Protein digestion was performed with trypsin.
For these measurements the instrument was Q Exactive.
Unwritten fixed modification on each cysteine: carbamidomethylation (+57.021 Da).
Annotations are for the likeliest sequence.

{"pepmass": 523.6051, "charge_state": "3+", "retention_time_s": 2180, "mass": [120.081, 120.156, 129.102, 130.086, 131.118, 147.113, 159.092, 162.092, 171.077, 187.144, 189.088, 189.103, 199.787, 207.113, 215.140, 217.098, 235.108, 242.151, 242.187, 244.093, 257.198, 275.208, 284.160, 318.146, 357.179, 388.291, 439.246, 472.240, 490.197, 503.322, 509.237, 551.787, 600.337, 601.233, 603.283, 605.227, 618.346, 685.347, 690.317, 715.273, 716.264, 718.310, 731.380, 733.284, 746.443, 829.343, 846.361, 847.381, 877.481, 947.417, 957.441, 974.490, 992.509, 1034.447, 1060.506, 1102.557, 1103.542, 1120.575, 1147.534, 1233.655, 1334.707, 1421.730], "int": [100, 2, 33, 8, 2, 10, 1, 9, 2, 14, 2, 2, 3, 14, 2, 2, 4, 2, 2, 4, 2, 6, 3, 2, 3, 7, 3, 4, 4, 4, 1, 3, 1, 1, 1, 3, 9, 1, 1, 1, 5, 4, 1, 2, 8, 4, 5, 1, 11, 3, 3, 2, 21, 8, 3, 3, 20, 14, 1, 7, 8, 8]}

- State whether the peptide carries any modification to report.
  Modifications to report: none.

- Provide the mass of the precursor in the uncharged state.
  First m/z − 1.00728, then × 3: 1567.793 Da.

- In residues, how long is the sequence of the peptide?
  It contains 13 residues.

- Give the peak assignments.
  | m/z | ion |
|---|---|
| 147.113 | y1+ +K |
| 275.208 | y2+ +K |
| 388.291 | y3+ +I |
| 503.322 | y4+ +D |
| 618.346 | y5+ +D |
| 746.443 | y6+ +K |
| 877.481 | y7+ +M |
| 439.246 | y7++ |
| 992.509 | y8+ +D |
| 1120.575 | y9+ +Q |
| 1233.655 | y10+ +L |
| 1334.707 | y11+ +T |
| 1421.730 | y12+ +S |
| 235.108 | b2+ +FS |
| 129.102 | y1-H2O+ |
| 130.086 | y1-NH3+ |
| 257.198 | y2-H2O+ |
| 600.337 | y5-H2O+ |
| 974.490 | y8-H2O+ |
| 1102.557 | y9-H2O+ |
| 1103.542 | y9-NH3+ |
| 551.787 | y9-H2O++ |
| 217.098 | b2-H2O+ |
| 318.146 | b3-H2O+ |
| 207.113 | a2+ |
| 171.077 | ST-H2O internal |
| 187.144 | TL-CO internal |
| 189.088 | ST internal |
| 215.140 | TL internal |
| 242.151 | LQ internal |
| 242.187 | IK internal |
| 244.093 | QD internal |
| 357.179 | LQD internal |
| 472.240 | KDDI internal |
| 490.197 | DMKD internal |
| 120.081 | imm. F |

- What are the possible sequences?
  FSTLQDMKDDIKK
Reliability: confident, 99%

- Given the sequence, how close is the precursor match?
  The calculated m/z is 523.6045, so the error is +1.2 ppm.

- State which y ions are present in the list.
  y1, y2, y3, y4, y5, y6, y7, y8, y9, y10, y11 and y12.